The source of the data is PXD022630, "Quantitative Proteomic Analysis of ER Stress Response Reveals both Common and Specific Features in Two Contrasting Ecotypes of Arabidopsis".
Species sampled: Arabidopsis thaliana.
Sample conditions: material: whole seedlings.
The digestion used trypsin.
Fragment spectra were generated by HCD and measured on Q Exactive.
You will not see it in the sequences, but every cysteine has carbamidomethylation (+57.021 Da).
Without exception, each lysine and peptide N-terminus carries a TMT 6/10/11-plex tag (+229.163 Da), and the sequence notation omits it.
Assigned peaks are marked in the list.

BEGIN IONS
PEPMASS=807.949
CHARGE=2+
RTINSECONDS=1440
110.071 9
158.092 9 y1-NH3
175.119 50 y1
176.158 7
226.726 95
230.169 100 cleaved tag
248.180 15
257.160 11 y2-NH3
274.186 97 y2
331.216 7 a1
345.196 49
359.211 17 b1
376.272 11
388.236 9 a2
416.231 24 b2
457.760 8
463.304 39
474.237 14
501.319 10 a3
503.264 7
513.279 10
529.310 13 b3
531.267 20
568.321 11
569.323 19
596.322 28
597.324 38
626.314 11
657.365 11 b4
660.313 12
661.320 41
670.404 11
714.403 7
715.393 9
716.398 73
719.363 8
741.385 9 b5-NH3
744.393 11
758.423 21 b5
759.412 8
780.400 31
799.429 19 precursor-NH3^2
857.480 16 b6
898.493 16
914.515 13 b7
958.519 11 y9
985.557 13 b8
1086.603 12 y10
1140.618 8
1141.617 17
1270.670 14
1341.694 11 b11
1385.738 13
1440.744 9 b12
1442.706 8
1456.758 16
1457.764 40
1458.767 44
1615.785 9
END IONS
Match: EGLQTVGALQDVR
Assignment confidence: firm, 99%
Runners-up: -
Modified residues: only the fixed ones | Elemental formula: C66[13C]4H120N19[15N]O23 | Calculated mass: 1613.8940 Da | Matched intensity: 38% | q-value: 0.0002 | Neutral mass: 1613.883 Da